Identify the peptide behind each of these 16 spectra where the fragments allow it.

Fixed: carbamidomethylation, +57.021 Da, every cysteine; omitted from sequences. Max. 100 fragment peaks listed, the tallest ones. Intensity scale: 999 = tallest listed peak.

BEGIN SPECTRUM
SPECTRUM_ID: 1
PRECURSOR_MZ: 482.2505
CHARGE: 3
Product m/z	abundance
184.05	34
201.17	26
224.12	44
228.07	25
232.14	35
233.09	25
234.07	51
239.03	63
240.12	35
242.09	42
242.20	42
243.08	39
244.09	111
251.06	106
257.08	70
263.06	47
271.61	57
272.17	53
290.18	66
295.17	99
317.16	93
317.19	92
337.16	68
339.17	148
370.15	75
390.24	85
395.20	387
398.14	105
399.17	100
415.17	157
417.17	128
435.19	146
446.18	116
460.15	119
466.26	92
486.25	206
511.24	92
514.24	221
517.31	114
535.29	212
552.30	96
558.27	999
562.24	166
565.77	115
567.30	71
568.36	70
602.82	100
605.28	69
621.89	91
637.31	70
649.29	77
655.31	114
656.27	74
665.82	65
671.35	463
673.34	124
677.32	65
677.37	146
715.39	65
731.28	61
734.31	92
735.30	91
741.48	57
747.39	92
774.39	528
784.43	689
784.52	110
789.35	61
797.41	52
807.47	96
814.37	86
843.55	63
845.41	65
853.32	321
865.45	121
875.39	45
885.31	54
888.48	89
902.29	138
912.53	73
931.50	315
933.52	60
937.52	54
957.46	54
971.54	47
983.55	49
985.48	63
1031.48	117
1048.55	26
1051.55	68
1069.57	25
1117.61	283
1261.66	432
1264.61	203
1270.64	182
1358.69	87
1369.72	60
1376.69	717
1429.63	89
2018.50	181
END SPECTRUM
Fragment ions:
232.14	y2 +GR
395.20	y3 +Y
558.27	y4 +Y
671.35	y5 +L
784.43	y6 +L
931.50	y7 +F
673.34	y10²⁺ +YNH
514.24	b4
774.39	b6 +FL
390.24	int(LLY)
399.17	int(NHF)
415.17	int(YNH)
562.24	int(YNHF)
Top hit: VYNHFLLYYGR
Confidence in the match: very high
Formula: C71H97N17O16; Mass error: -0.2 ppm; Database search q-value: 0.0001

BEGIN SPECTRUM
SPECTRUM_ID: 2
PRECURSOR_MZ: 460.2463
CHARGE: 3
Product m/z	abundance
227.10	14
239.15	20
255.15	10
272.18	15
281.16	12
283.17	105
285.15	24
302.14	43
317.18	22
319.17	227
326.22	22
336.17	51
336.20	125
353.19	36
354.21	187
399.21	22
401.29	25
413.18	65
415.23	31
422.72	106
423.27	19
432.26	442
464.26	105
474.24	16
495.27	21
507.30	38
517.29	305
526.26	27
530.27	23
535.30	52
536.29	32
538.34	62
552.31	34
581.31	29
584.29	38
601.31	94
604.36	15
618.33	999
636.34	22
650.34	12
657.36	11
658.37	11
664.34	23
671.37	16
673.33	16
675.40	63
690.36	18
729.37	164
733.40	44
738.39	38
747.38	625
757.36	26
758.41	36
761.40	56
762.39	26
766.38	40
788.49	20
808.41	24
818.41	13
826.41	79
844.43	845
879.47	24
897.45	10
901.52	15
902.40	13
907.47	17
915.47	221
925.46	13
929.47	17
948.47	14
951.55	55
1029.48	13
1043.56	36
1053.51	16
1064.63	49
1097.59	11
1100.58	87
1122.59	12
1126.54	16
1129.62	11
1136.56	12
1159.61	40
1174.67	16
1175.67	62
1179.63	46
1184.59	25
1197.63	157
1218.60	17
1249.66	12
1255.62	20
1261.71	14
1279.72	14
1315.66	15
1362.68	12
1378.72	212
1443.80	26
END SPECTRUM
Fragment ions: no assignments
Top hit: not identified

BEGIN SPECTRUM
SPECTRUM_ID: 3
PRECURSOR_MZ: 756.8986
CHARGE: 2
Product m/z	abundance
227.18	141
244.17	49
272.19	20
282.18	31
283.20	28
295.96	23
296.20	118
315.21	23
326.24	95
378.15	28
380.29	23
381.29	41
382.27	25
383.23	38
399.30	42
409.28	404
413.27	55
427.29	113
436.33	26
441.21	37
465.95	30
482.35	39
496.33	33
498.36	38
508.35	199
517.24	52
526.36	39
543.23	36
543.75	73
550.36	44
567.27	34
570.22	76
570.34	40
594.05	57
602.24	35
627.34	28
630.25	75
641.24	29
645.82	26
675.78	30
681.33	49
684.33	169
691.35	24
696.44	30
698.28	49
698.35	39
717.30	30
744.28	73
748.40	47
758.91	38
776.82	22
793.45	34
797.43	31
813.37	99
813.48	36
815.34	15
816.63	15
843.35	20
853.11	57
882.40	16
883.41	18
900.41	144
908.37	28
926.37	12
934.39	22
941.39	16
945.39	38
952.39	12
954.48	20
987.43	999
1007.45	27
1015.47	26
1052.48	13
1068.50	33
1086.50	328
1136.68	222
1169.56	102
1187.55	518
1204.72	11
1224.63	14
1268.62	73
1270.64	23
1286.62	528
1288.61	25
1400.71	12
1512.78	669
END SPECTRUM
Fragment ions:
813.37	y6
900.41	y7 +S
987.43	y8 +S
1187.55	y10 +LS
1286.62	y11 +V
227.18	b2 +II
326.24	b3 +V
526.36	b5 +LS
1224.63	b11
882.40	y7-H2O
1169.56	y10-H2O
1268.62	y11-H2O
691.35	y12-H2O²⁺
508.35	b5-H2O
498.36	a5
1512.78	precursor
413.27	int(IVLS)
Top hit: IIVLSSSHSYHRN
Confidence in the match: high
Formula: C66H105N21O20; Mass error: -1.2 ppm; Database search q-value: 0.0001

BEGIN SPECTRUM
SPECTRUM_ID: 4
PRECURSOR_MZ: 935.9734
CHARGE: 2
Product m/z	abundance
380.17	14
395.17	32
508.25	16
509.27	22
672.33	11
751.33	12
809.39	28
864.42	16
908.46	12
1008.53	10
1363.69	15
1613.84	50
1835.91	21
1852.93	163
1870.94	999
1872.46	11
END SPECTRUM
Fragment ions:
509.27	y4
672.33	y5 +Y
809.39	y6 +H
908.46	y7 +V
1363.69	y11
1613.84	y13 +HI
395.17	b3 +EQH
508.25	b4 +I
751.33	b6 +QD
864.42	b7 +I
1870.94	precursor
Top hit: EQHIQDIVVHYTFNK
Confidence in the match: high
Formula: C85H127N23O25; Mass error: -2.7 ppm; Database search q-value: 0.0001

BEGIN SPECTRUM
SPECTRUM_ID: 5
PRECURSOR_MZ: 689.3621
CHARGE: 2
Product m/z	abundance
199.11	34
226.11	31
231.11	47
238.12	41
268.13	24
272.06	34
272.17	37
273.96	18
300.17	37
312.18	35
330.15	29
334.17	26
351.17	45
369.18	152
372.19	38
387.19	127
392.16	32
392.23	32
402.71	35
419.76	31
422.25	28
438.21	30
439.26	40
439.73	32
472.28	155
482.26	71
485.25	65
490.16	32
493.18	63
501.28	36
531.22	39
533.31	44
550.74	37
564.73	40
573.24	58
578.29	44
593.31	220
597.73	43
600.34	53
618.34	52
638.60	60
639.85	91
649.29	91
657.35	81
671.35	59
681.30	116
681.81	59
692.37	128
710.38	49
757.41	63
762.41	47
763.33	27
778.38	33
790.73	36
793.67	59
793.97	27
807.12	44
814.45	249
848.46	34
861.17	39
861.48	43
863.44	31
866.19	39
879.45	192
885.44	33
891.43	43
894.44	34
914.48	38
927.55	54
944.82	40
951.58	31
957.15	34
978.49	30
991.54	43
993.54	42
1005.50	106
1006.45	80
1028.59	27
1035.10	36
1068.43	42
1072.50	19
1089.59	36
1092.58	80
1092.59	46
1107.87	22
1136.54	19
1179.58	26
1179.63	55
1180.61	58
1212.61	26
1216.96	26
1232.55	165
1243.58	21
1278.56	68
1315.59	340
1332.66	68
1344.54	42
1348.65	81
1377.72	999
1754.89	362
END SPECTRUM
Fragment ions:
593.31	y5
692.37	y6 +V
439.73	y7²⁺ +W
991.54	y8 +I
1092.59	y9 +T
1179.63	y10 +S
387.19	b4
814.45	y7-CH4SO
1028.59	y9-CH4SO
268.13	b3-H2O
369.18	b4-H2O
482.26	b5-H2O
1377.72	precursor
Top hit: PTSTIWVSM[Oxidation]LAR
Confidence in the match: high
Formula: C61H100N16O18S; Mass error: -1.9 ppm; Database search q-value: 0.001

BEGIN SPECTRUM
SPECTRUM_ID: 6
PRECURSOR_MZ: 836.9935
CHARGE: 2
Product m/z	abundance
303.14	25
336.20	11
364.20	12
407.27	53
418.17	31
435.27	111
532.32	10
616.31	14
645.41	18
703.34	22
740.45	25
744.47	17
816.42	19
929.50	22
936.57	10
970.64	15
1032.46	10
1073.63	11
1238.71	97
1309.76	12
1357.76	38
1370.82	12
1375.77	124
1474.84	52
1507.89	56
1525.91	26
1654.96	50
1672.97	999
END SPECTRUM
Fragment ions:
303.14	y2 +HF
418.17	y3 +D
616.31	y5 +VV
703.34	y6 +S
816.42	y7 +L
929.50	y8 +L
1238.71	y11 +PLV
1375.77	y12 +H
1474.84	y13 +V
435.27	b4
532.32	b5 +P
645.41	b6 +L
744.47	b7 +V
970.64	b9 +LL
1507.89	b14
1357.76	y12-H2O
407.27	a4
1672.97	precursor
Top hit: VVVHPLVLLSVVDHF
Confidence in the match: very high
Formula: C81H129N19O19; Mass error: +0.7 ppm; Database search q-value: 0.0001

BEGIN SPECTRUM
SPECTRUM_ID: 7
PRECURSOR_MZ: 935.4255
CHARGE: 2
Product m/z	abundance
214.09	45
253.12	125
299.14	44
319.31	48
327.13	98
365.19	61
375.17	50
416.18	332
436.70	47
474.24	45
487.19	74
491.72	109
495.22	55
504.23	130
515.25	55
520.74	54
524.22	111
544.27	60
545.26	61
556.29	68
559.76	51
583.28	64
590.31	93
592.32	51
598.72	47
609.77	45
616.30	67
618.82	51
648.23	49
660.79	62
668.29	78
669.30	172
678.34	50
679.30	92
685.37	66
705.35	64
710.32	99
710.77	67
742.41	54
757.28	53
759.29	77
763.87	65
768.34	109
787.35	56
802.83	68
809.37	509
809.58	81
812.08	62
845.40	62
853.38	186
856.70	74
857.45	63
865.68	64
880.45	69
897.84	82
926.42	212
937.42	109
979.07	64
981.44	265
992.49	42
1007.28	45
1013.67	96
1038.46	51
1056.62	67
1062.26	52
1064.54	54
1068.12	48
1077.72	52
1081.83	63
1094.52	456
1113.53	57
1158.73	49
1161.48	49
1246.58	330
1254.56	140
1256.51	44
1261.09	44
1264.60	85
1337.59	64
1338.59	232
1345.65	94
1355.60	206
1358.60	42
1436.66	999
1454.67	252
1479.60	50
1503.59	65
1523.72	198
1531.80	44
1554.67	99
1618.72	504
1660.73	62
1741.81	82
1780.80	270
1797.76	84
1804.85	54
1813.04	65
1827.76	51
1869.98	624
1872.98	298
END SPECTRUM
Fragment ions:
253.12	y2 +YA
416.18	y3 +Y
515.25	y4 +V
616.30	y5 +T
853.38	b9
981.44	b10 +Q
1094.52	b11 +L
1254.56	b12 +C
1355.60	b13 +T
1454.67	b14 +V
809.37	b15²⁺ +Y
1780.80	b16 +Y
1337.59	b13-H2O
1338.59	b13-NH3
669.30	b13-H2O²⁺
1436.66	b14-H2O
926.42	precursor-H2O²⁺
375.17	int(LCT)
474.24	int(LCTV)
524.22	int(CTVY)
Top hit: HTQPSSSGAQLCTVYYA
Confidence in the match: very high
Formula: C80H120N22O28S; Mass error: +0.1 ppm; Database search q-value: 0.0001

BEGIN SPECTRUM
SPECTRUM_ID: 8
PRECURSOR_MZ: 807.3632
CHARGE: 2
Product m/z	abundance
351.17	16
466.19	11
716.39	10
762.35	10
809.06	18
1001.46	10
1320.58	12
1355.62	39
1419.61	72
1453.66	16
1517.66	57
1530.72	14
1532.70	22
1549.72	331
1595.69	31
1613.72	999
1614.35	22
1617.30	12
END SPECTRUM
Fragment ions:
351.17	y3 +GM[Oxidation]K
466.19	y4 +D
1419.61	y11
1001.46	b8
1320.58	b11 +FDG
1355.62	y11-CH4SO
1613.72	precursor
Top hit: PPHNNFFFFDGM[Oxidation]K
Confidence in the match: high
Formula: C77H100N18O19S; Mass error: -0.9 ppm; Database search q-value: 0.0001

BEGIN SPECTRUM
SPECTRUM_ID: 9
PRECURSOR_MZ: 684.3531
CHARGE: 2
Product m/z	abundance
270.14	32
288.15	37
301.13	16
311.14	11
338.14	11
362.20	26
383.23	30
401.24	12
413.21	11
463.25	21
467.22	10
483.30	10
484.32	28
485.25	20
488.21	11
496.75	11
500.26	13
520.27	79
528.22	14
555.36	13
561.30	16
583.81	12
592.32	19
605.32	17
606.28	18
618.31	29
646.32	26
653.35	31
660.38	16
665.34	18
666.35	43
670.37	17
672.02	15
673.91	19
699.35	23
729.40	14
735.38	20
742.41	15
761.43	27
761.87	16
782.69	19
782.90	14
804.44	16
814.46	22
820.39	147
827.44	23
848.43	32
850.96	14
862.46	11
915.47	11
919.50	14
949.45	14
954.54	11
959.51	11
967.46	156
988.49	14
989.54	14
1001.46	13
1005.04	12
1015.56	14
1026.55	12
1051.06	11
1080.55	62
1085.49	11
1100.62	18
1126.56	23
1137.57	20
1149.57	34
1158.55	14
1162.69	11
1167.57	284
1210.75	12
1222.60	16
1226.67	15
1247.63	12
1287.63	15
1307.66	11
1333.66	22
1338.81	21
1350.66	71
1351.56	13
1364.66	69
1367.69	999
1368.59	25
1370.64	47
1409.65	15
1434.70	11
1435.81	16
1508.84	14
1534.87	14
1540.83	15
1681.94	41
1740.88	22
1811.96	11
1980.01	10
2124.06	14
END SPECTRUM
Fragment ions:
362.20	y3 +SQK
463.25	y4 +T
520.27	y5 +G
820.39	y7 +HY
967.46	y8 +F
1080.55	y9 +I
1167.57	y10 +S
288.15	b3 +SIS
401.24	b4 +I
848.43	b7 +FHY
949.45	y8-H2O
1149.57	y10-H2O
270.14	b3-H2O
383.23	b4-H2O
988.49	b9-H2O
1367.69	precursor
Top hit: SISIFHYGTSQK
Confidence in the match: very high
Formula: C62H94N16O19; Mass error: +2.6 ppm; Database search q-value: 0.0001

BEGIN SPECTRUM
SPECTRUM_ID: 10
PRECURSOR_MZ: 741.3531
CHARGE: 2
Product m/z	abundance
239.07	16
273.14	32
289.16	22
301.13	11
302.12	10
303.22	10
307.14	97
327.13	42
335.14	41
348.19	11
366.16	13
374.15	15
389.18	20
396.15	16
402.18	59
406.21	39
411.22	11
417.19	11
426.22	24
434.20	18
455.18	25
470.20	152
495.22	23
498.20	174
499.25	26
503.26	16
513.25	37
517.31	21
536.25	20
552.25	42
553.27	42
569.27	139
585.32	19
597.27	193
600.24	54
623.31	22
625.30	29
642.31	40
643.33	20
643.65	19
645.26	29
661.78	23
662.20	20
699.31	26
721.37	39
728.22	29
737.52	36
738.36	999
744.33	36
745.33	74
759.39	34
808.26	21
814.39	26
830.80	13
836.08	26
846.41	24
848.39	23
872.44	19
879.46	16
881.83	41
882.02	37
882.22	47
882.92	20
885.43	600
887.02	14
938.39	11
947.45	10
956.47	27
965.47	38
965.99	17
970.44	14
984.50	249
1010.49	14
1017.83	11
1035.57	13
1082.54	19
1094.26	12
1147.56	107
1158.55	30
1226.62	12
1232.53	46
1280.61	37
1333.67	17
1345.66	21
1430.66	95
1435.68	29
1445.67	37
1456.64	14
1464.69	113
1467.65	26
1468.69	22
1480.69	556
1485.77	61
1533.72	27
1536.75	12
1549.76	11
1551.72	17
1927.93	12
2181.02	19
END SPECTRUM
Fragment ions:
289.16	y2 +NR
426.22	y3 +H
513.25	y4 +S
738.36	y7 +PGA
885.43	y8 +F
984.50	y9 +V
1147.56	y10 +Y
335.14	b4
498.20	b5 +Y
597.27	b6 +V
744.33	b7 +F
623.31	y6-H2O
307.14	a4
470.20	a5
569.27	a6
327.13	int(YY)
Top hit: GGGYYVFPGASHNR
Confidence in the match: very high
Formula: C67H92N20O19; Mass error: +4.6 ppm; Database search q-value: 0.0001

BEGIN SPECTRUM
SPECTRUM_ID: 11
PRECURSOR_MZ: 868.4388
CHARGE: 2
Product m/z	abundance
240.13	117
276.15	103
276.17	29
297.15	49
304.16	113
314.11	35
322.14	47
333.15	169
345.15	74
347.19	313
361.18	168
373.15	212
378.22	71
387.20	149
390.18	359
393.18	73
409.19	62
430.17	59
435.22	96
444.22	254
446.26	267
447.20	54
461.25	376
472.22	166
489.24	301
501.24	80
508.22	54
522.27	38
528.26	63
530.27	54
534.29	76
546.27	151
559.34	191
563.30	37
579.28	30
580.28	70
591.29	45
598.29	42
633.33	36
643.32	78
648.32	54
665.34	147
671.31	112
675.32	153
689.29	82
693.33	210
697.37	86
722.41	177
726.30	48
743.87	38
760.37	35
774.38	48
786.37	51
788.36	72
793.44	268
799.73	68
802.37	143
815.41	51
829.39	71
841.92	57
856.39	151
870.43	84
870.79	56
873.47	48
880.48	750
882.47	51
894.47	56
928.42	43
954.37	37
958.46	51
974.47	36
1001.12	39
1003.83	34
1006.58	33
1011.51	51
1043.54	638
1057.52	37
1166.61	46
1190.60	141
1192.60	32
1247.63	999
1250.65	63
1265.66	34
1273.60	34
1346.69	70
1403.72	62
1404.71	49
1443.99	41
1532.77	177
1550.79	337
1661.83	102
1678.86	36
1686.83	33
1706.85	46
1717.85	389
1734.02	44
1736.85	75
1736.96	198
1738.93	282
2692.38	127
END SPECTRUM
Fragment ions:
276.15	y2 +EK
347.19	y3 +A
446.26	y4 +V
559.34	y5 +L
722.41	y6 +Y
793.44	y7 +A
880.48	y8 +S
1043.54	y9 +Y
522.27	y9²⁺
1190.60	y10 +F
1247.63	y11 +G
1346.69	y12 +V
1403.72	y13 +G
1550.79	y14 +F
1678.86	y15 +Q
333.15	b3 +GQF
390.18	b4 +G
489.24	b5 +V
546.27	b6 +G
693.33	b7 +F
856.39	b8 +Y
665.34	y12-NH3²⁺
1532.77	y14-H2O
1661.83	y15-NH3
373.15	b4-NH3
472.22	b5-NH3
528.26	b6-H2O
675.32	b7-H2O
1273.60	b12-NH3
461.25	a5
304.16	int(FGV)
322.14	int(YSA)
361.18	int(FGVG)
435.22	int(SAYL)
Top hit: GQFGVGFYSAYLVAEK
Confidence in the match: very high
Formula: C83H118N18O23; Mass error: +0.8 ppm; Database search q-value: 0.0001

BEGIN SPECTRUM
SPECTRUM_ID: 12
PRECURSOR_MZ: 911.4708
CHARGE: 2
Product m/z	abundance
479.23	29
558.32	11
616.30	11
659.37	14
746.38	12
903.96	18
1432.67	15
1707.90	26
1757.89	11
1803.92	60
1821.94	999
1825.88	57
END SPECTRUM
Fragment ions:
558.32	y5
659.37	y6 +T
1707.90	y14
479.23	b5
616.30	b6 +H
746.38	b13²⁺
1821.94	precursor
Top hit: GGHINHTIFWTNLSPK
Confidence in the match: high
Formula: C84H124N24O22; Mass error: -2.8 ppm; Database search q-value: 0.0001

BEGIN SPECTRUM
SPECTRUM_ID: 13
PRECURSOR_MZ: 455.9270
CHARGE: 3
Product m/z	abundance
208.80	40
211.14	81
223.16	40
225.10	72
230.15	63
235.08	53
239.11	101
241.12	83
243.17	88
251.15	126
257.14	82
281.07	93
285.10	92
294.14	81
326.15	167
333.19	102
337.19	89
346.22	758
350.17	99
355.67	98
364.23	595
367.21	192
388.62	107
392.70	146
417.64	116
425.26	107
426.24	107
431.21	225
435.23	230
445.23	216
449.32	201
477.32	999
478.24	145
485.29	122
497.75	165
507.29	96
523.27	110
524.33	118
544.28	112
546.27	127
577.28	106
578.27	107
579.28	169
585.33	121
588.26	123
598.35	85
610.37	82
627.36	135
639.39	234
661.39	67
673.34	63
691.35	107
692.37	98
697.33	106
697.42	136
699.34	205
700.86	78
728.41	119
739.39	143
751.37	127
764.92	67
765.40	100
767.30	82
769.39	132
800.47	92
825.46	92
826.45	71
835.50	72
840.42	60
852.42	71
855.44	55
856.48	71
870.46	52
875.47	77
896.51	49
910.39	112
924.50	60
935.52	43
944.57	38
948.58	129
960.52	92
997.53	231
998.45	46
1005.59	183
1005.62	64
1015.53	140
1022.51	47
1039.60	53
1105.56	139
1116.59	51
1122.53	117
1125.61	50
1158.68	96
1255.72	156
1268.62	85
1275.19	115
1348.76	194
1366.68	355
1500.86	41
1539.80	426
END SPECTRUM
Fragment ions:
294.14	y2 +M[Oxidation]K
431.21	y3 +H
578.27	y4 +F
691.35	y5 +L
445.23	y7²⁺ +PT
251.15	b2 +HL
364.23	b3 +L
477.32	b4 +I
230.15	y2-CH4SO
367.21	y3-CH4SO
627.36	y5-CH4SO
825.46	y7-CH4SO
346.22	b3-H2O
223.16	a2
449.32	a4
Top hit: HLLIPTLFHM[Oxidation]K
Confidence in the match: very high
Formula: C65H104N16O14S; Mass error: -3.4 ppm; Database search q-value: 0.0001

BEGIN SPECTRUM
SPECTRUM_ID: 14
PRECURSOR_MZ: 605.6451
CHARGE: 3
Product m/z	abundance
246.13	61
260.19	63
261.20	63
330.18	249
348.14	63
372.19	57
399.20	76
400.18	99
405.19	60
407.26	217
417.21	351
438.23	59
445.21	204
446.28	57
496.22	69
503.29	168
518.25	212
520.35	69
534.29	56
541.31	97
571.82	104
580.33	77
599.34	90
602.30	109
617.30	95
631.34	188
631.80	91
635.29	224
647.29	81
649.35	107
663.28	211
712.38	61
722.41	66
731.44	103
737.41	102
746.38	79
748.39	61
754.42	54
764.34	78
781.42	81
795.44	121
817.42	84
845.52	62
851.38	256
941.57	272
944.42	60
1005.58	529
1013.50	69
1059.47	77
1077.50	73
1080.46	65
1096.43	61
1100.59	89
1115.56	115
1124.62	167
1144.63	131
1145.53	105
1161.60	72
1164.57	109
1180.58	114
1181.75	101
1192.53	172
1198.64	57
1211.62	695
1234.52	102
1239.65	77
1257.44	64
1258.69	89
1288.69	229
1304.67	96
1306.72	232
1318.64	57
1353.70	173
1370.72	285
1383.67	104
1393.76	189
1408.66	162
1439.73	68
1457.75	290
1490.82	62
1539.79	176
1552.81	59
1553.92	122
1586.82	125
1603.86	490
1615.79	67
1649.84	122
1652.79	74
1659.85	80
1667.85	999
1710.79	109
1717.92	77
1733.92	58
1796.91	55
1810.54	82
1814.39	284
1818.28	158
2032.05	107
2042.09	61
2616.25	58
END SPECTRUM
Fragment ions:
260.19	y2 +LK
407.26	y3 +F
520.35	y4 +I
795.44	y7 +GM[Oxidation]A
1005.58	y9 +PL
503.29	y9²⁺
571.82	y10²⁺ +H
1370.72	y12 +NN
1457.75	y13 +S
1667.85	y15 +D[Dehydrated]L
445.21	b4
1077.50	b10
1408.66	b13 +M[Oxidation]AI
731.44	y7-CH4SO
941.57	y9-CH4SO
1239.65	y11-NH3
1306.72	y12-CH4SO
1353.70	y12-NH3
1393.76	y13-CH4SO
1439.73	y13-H2O
1552.81	y14-H2O
1603.86	y15-CH4SO
1649.84	y15-H2O
330.18	a3
417.21	a4
Top hit: FD[Dehydrated]LSNNHPLGM[Oxidation]AIFLK
Confidence in the match: low
Not ruled out: FDLS[Dehydrated]NNHPLGM[Oxidation]AIFLK (very low)
Same sequence; the site is what is uncertain.

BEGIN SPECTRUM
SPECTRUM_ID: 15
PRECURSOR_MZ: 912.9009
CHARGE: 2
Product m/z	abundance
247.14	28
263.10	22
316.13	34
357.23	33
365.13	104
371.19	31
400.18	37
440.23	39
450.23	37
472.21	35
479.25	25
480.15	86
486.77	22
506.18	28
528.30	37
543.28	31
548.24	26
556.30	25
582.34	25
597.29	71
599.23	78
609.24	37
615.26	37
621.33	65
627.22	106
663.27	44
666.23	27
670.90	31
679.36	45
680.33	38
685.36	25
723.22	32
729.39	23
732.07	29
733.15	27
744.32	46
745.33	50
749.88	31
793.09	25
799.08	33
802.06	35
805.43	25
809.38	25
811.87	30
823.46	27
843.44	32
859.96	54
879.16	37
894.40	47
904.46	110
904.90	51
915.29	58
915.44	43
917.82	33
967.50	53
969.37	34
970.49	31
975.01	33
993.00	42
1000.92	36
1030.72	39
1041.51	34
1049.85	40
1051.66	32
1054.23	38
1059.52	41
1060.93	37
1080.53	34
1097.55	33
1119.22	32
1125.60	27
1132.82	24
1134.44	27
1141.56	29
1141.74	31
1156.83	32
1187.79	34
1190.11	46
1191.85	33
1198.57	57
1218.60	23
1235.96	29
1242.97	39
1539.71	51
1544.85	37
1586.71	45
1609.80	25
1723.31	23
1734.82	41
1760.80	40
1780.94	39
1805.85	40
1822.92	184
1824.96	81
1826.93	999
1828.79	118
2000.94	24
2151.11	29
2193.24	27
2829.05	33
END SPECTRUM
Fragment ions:
450.23	y4
597.29	y5 +F
744.32	y6 +M[Oxidation]
970.49	y8 +II
1141.56	y10 +GN
1198.57	y11 +G
365.13	b3 +CGF
480.15	b4 +D
627.22	b5 +F
680.33	y6-CH4SO
666.23	b6-H2O
599.23	a5
Top hit: CGFDFGGNIIM[Oxidation]FSTDK
Confidence in the match: high
Formula: C80H117N19O26S2; Mass error: +0.8 ppm; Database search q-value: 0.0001

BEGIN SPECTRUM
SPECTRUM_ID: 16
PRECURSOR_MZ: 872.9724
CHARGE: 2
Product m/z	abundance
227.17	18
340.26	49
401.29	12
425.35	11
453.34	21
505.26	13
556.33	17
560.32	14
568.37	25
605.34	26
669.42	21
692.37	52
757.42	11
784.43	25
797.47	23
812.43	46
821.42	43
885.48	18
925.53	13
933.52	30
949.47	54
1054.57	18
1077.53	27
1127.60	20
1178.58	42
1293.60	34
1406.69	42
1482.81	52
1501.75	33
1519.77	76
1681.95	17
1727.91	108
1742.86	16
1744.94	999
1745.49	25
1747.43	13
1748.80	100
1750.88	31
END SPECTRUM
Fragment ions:
560.32	y4
933.52	y7 +PYL
1127.60	y9 +GH
1482.81	y12 +LEL
505.26	b4
812.43	b7 +LGH
784.43	a7
1744.94	precursor
Top hit: YVLELGHPYLWVQK
Confidence in the match: high
Formula: C86H125N19O20; Mass error: -2.6 ppm; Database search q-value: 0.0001

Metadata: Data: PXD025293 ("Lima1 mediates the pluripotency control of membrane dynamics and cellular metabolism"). Sample: Mus musculus. The study examines the role of Lima1 in mouse embryos and pluripotent stem cells, including its control by the naive pluripotency circuit and its function in membrane blebbing and mitochondrial energetics. This proteomics dataset identifies potential Lima1 interactors by proximity-dependent biotinylation followed by enrichment of biotinylated peptides. Proteins were digested with trypsin. Analysis was carried out on timsTOF Pro. The software merged each recognised isotope cluster into one peak at charge 1.